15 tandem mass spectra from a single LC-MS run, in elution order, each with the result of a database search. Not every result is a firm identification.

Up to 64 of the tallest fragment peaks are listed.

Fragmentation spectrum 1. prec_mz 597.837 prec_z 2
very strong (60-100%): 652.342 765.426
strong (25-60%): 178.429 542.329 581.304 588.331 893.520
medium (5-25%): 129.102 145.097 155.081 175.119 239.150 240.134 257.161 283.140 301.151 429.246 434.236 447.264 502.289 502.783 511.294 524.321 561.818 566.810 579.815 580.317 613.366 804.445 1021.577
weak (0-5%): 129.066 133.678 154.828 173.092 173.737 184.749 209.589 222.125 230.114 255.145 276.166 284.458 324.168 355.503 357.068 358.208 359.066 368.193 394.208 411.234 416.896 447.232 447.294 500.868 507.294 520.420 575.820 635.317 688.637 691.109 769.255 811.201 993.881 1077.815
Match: ATQKIAFSATR with an M+1 precursor
Probability: 0.99
PTMs: none; Backbone bonds with an ion: 9 of 10; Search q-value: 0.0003; Stretches of unproven order: S8-A9
Assigned peaks: y7 = 765.43, y6 = 652.34, precursor-H2O++ = 588.33, y8 = 893.52, b5 = 542.33, y5 = 581.30, b3-H2O = 283.14, y9-NH3++ = 502.78, y10++ = 561.82, y4 = 434.24, y9-H2O++ = 502.29, b4 = 429.25, y8++ = 447.26, int. QK = 257.16, y9 = 1021.58, b6 = 613.37, b2-H2O = 155.08, b5-H2O = 524.32, b3 = 301.15, y9++ = 511.29, a2 = 145.10, y1 = 175.12, int. TQ = 230.11, b4-H2O = 411.23, int. TQK = 358.21, b2 = 173.09, y6-NH3 = 635.32, y2 = 276.17

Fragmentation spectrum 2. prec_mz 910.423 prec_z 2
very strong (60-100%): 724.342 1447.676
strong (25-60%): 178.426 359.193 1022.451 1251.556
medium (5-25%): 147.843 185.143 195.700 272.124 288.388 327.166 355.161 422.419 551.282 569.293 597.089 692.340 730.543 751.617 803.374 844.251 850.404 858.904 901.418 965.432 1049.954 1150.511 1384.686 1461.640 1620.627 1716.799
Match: VDGTPVTQGM(ox)ETTQPS(fo)K
Probability: 0.85
PTMs: oxidation on M10 and formylation on S16; Backbone bonds with an ion: 8 of 16; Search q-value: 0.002; Stretches of unproven order: V1-D2, P5-V6, M10-Q14, P15-K17
Assigned peaks: y13++ = 724.34, y13 = 1447.68, y11 = 1251.56, y9 = 1022.45, y3 = 359.19, int. TQP = 327.17, y10 = 1150.51, b14 = 1461.64, precursor-H2O++ = 901.42, b6-H2O = 551.28, b4-H2O = 355.16, b6 = 569.29, y13-CH4SO++ = 692.34, y8 = 965.43, y15++ = 803.37, b3 = 272.12

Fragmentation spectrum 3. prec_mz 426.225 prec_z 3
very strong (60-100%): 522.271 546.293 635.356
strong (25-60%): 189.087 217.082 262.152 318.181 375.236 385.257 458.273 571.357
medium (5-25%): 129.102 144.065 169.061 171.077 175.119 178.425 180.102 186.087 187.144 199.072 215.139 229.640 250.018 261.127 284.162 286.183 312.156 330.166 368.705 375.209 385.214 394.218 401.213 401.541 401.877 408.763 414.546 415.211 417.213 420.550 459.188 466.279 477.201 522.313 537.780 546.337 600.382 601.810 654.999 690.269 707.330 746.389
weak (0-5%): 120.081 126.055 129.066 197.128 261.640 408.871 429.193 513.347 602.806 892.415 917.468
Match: GQC(cam)DRFKPIR
Probability: 0.99
PTMs: carbamidomethylation on C3; Backbone bonds with an ion: 6 of 9; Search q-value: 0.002; Stretches of unproven order: G1-Q2, R5-F6, P8-I9
Assigned peaks: y8++ = 546.29, y3 = 385.26, precursor-NH3+++ = 420.55, y9-NH3++ = 601.81, y1 = 175.12, b2 = 186.09, b2-NH3 = 169.06, y7++ = 466.28, y8-NH3++ = 537.78, y6++ = 408.76, immonium F = 120.08, y4 = 513.35, b7 = 892.42

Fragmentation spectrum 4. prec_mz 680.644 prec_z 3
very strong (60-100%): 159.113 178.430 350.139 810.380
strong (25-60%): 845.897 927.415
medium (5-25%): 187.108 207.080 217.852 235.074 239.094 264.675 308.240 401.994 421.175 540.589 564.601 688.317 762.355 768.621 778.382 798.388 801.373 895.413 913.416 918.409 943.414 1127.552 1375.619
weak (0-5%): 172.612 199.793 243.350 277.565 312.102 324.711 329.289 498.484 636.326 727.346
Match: SVM(diox)APFTM(ox)TIDAHTNGNGK
Probability: 0.40
Assigned peaks: y15++ = 810.38, a2 = 159.11, b3 = 350.14, y17++ = 927.42, y16++ = 845.90, b2 = 187.11, y15-CH4SO++ = 778.38, b4 = 421.18, y15-H2O++ = 801.37, y9 = 913.42, y17-H2O++ = 918.41, y13++ = 688.32, y11 = 1127.55, y9-H2O = 895.41, int. M(diox)A = 235.07, y13 = 1375.62, int. M(diox)A-CO = 207.08, y8 = 798.39, y7 = 727.35

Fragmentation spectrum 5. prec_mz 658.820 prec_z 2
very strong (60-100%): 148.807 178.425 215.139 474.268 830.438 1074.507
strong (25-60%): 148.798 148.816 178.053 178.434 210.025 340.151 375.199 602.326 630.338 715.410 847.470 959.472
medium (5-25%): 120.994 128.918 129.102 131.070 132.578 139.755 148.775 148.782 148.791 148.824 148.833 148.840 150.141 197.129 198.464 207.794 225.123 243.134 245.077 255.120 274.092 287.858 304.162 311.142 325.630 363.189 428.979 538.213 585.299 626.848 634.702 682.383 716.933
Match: ELDES(fo)LQVAER
Probability: 0.90
PTMs: formylation on S5; Backbone bonds with an ion: 8 of 10; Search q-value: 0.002; Stretches of unproven order: E1-L2, E10-R11
Assigned peaks: y9 = 1074.51, a2 = 215.14, y7 = 830.44, y4 = 474.27, y5 = 602.33, b3-H2O = 340.15, y8 = 959.47, y3 = 375.20, y6 = 715.41, b2-H2O = 225.12, y5-NH3 = 585.30, b2 = 243.13, y2 = 304.16, int. DE = 245.08

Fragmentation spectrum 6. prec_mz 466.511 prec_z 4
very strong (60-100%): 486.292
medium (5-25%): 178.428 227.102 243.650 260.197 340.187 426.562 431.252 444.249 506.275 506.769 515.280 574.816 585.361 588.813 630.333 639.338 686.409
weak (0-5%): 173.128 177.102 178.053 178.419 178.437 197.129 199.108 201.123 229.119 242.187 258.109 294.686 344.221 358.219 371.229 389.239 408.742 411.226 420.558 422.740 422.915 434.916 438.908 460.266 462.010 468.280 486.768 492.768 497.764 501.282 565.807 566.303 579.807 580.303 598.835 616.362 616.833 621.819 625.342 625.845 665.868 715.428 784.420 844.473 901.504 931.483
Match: RM(ox)KALVEQGFTVPEIK with an M+1 precursor
Probability: 0.99
PTMs: oxidation on M2; Backbone bonds with an ion: 10 of 15; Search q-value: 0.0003; Stretches of unproven order: R1-L5, I15-K16
Assigned peaks: y4 = 486.29, y2 = 260.20, int. PE = 227.10, b11-H2O++ = 630.33, y4++ = 243.65, y6 = 686.41, b9++ = 515.28, int. PEI = 340.19, b11++ = 639.34, y5 = 585.36, b10++ = 588.81, b11+++ = 426.56, b9-NH3++ = 506.77, b9-H2O++ = 506.28, int. TV-CO = 173.13, b10-NH3++ = 580.30, b6 = 715.43, b7++ = 422.74, y3-H2O = 371.23, int. TV = 201.12, y3 = 389.24, b6++ = 358.22, int. PE-CO = 199.11, int. EQ = 258.11, b7 = 844.47, int. VE = 229.12, b8++ = 486.77, y4-H2O = 468.28, b10-H2O++ = 579.81, b5 = 616.36, y2-H2O = 242.19, int. VP = 197.13

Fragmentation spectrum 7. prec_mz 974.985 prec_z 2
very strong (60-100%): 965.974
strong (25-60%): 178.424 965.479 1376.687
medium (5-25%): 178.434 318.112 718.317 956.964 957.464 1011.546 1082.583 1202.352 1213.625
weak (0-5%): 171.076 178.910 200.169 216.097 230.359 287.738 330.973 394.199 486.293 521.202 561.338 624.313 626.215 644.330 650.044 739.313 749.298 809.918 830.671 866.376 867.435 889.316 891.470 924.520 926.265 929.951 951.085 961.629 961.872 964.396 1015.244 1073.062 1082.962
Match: QSNNKYMASSYLTLTAR with an M+1 precursor
Probability: 0.99
PTMs: none; Backbone bonds with an ion: 8 of 16; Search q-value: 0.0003; Stretches of unproven order: Q1-S2, N4-K5, S10-L12, T13-R17
Assigned peaks: precursor-NH3++ = 965.97, precursor-H2O++ = 965.48, y12 = 1376.69, y11 = 1213.63, y10 = 1082.58, y9 = 1011.55, b6-NH3 = 718.32, y8 = 924.52, b7 = 866.38, b2 = 216.10, y14++ = 809.92, y5 = 561.34

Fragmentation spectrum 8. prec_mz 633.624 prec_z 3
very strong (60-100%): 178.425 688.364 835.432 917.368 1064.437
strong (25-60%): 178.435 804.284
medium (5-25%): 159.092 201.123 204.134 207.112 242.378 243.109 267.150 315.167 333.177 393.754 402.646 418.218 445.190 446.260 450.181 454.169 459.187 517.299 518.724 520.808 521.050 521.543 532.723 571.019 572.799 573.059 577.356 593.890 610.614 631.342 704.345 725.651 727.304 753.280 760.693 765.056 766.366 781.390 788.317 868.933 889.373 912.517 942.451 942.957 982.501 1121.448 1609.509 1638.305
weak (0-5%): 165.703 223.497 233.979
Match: TEHGSEM(diox)LFFGNAIEGK
Probability: 0.80
Assigned peaks: b8 = 917.37, y8 = 835.43, y7 = 688.36, b9 = 1064.44, b7 = 804.28, y9 = 982.50, y6 = 631.34, y14++ = 766.37, b8++ = 459.19, a8 = 889.37, y3 = 333.18, y2 = 204.13, b7++ = 402.65, y8++ = 418.22, y3-H2O = 315.17, y4 = 446.26, b9++ = 532.72, b8-H2O++ = 450.18, y5 = 517.30, b13++ = 727.30, int. GNA = 243.11

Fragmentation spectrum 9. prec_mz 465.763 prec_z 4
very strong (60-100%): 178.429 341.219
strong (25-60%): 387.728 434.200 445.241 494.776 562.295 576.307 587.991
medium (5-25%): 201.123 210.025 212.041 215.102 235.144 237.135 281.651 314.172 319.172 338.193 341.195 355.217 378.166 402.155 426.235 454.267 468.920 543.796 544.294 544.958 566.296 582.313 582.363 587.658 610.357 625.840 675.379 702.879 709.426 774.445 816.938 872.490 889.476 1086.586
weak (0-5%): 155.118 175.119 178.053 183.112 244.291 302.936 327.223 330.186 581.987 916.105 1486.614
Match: VKDLAT(-h2o)VYVDVLKDSGR
Probability: 0.80
Close rivals: VKD(-h2o)LATVYVDVLKDSGR - 0.05
Too few site-determining ions to place the modification firmly.
Assigned peaks, taking the likeliest candidate: y10++ = 576.31, y9++ = 494.78, y8++ = 445.24, y5 = 562.30, y16+++ isotope = 587.99, y4 = 434.20, y7++ = 387.73, y8 = 889.48, y16+++ = 587.66, y6 = 675.38, b7 = 709.43, y3 = 319.17, y13++ = 702.88, b8 = 872.49, y6++ = 338.19, b6 = 610.36, b10 = 1086.59, int. YVD = 378.17, y15++ = 816.94, int. VDV = 314.17, y5++ = 281.65, a6 = 582.36, y11++ = 625.84, y7 = 774.45, int. VD = 215.10, b10++ isotope = 544.29, b10++ = 543.80, y13+++ = 468.92, y15+++ = 544.96, b7++ = 355.22, int. T(-h2o)V = 183.11, y9+++ = 330.19, int. T(-h2o)V-CO = 155.12, y1 = 175.12

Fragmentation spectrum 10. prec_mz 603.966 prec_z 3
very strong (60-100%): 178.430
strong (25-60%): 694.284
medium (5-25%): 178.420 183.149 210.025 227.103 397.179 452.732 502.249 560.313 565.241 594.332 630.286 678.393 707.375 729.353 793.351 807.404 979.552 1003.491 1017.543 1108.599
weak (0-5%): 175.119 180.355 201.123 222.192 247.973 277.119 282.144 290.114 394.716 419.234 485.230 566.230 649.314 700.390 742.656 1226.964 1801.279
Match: LKSW(ox)FEPLVEDM(ox)QR
Probability: 0.35
Assigned peaks: y5 = 694.28, y6 = 793.35, b8 = 1017.54, b6 = 807.40, y8 = 1003.49, y4 = 565.24, y6-CH4SO = 729.35, y8++ = 502.25, y5-CH4SO = 630.29, y6++ = 397.18, b7++ = 452.73, y1 = 175.12

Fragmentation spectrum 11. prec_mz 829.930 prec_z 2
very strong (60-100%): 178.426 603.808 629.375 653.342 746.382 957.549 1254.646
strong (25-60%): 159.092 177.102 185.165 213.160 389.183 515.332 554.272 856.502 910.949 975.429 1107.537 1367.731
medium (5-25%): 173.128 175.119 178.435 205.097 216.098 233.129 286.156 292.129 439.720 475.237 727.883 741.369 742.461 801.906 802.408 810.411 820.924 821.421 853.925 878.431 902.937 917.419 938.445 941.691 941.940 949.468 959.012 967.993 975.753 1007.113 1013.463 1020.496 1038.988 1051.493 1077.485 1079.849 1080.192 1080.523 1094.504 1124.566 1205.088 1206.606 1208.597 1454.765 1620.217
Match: GFSLD(-h2o)EATNLNGGLLR
Probability: 0.55
Close rivals: GFSLDE(-h2o)ATNLNGGLLR - 0.35
Too few site-determining ions to place the modification firmly.
Assigned peaks, taking the likeliest candidate: y9 = 957.55, y12 = 1254.65, y6 = 629.38, y8 = 856.50, a2 = 177.10, y5 = 515.33, y13 = 1367.73, b10-NH3 = 1013.46, precursor-NH3++ = 821.42, y7 = 742.46, b3 = 292.13, y14 = 1454.77, precursor-H2O++ = 820.92, y1 = 175.12, y14++ = 727.88, b2 = 205.10

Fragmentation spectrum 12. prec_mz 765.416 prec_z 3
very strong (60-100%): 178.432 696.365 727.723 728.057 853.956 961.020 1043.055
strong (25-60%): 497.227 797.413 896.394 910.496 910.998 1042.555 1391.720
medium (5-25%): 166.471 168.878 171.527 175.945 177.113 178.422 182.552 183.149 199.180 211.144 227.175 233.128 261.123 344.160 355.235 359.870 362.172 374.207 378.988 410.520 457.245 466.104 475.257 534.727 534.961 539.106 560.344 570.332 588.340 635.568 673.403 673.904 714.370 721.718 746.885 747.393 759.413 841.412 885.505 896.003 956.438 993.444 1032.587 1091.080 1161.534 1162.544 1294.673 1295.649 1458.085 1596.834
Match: LPYTIITTPPLKDFSLW(diox)EK
Probability: 0.85
PTMs: dioxidation on W17; Backbone bonds with an ion: 11 of 18; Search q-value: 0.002; Stretches of unproven order: P10-K12, F14-K19
Assigned peaks: y18+++ isotope = 728.06, y17++ isotope = 1043.06, y16++ = 961.02, y11++ = 696.37, y14++ = 853.96, y18+++ = 727.72, y15++ isotope = 911.00, y17++ = 1042.56, y15++ = 910.50, y11 = 1391.72, y13++ = 797.41, y18++ = 1091.08, a2 = 183.15, b2 = 211.14, b5 = 588.34, y7 = 956.44, int. PY-CO = 233.13, y12++ isotope = 747.39, int. PYT = 362.17, y12++ = 746.89, precursor-H2O+++ = 759.41, int. II-CO = 199.18, b3 = 374.21, int. PY = 261.12, b4-H2O = 457.25, b5-H2O = 570.33, a5 = 560.34, y10 = 1294.67, int. PYT-H2O = 344.16, b8-H2O = 885.51, y6 = 841.41, int. II = 227.18, b4 = 475.26

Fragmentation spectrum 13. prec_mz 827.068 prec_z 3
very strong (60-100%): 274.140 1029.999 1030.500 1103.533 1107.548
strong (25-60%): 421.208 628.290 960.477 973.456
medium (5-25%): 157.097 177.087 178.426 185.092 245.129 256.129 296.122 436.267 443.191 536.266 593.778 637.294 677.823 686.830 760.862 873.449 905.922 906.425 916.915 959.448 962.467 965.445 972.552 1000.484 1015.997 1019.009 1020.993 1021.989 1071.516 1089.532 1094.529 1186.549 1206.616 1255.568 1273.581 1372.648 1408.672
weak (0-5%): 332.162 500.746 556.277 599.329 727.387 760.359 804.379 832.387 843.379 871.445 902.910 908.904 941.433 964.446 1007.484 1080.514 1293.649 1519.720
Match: unknown

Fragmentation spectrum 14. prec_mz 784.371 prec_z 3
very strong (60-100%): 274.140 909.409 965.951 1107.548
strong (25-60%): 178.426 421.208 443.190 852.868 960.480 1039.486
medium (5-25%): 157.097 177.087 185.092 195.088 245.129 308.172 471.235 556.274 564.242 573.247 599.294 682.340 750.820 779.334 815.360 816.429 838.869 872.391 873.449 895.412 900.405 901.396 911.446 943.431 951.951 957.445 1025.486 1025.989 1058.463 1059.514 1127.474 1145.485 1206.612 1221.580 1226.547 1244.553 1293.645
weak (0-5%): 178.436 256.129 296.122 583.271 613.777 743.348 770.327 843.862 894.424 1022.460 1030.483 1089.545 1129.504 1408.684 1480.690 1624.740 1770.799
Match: no peptide assigned

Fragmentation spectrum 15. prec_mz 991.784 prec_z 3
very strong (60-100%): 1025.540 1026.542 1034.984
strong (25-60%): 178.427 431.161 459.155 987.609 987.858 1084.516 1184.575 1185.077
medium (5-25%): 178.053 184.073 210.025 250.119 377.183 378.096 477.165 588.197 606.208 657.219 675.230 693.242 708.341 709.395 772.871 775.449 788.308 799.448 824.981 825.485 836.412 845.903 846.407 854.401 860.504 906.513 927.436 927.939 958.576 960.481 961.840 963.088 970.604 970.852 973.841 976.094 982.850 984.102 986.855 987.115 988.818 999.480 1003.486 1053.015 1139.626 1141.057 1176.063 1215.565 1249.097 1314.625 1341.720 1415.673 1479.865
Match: EPC(triox)VESLVSQYFQTVTDYGKDLM(ox)EK
Probability: 0.85
PTMs: trioxidation on C3 and oxidation on M23; Backbone bonds with an ion: 13 of 24; Stretches of unproven order: E1-C3, S9-Q10, F12-Q13, T16-D17, G19-K25
Assigned peaks: y17++ = 1034.98, y20++ isotope = 1185.08, y18++ = 1084.52, y20++ = 1184.58, b4-H2O = 459.16, y15++ isotope = 927.94, y19++ = 1141.06, y10 = 1215.57, b5 = 606.21, y21++ = 1249.10, b6-H2O = 675.23, b5-H2O = 588.20, y15++ = 927.44, y14++ isotope = 846.41, int. FQT = 377.18, y8 = 999.48, b6 = 693.24, b4 = 477.17, y12 = 1415.67, b3 = 378.10, y14++ = 845.90, y20-NH3++ = 1176.06, y12++ = 708.34, y11 = 1314.63, b7-H2O = 788.31, y7 = 836.41

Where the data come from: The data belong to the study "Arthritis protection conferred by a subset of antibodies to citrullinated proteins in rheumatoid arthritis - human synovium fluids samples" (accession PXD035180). The specimen is from Homo sapiens. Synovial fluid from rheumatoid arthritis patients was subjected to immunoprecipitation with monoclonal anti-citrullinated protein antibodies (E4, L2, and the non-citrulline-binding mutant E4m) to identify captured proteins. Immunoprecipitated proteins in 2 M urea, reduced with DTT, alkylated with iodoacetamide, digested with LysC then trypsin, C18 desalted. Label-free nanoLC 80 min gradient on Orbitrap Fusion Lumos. Conditions of this sample: material: synovial fluid, immunoprecipitated; clinical group: rheumatoid arthritis. Protease: trypsin. Measured on Orbitrap Fusion Lumos (HCD).